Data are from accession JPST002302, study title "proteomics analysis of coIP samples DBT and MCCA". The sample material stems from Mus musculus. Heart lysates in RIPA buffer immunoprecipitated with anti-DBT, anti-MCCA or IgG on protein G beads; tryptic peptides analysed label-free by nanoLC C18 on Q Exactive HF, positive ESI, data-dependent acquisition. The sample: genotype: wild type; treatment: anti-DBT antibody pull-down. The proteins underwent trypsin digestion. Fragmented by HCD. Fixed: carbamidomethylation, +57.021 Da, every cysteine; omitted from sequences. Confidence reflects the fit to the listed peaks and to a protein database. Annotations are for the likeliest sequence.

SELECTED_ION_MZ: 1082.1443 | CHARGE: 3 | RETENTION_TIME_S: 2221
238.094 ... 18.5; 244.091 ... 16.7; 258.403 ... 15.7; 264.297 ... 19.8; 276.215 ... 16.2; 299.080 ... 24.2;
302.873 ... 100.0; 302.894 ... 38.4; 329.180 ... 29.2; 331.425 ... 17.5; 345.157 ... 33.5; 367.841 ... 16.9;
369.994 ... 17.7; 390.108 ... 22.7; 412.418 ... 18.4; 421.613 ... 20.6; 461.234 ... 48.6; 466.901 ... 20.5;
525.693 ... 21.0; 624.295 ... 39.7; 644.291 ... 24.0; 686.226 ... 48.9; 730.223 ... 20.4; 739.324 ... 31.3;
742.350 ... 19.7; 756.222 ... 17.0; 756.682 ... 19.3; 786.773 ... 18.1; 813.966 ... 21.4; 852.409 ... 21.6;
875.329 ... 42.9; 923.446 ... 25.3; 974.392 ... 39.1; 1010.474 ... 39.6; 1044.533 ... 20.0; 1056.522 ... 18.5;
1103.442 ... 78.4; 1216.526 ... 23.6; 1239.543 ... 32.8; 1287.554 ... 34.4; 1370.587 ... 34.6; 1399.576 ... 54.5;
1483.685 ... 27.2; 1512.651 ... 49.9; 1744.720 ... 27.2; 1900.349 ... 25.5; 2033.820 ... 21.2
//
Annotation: b9+ (1103.442) | y12+ (1399.576) | y13+ (1512.651) | y4+ (461.234) | b7+ (875.329) | y5+ (624.295) | y9+ (1010.474) | b8+ (974.392) | b12-H2O+ (1370.587) | b11+ (1287.554) | int. ICA (345.157) | y11+ (1239.543) | y6+ (739.324) | y3-H2O+ (329.180) | b13-H2O+ (1483.685) | y8+ (923.446) | b11++ (644.291) | b10+ (1216.526) | int. CND (390.108) | y7+ (852.409) | b13-H2O++ (742.350) | int. NE (244.091)
Assignment: CHQ[Deamidated]YDGLVELATICALCNDSALDYNEAK (leaning, 70%)
Observed mass: 3243.411 Da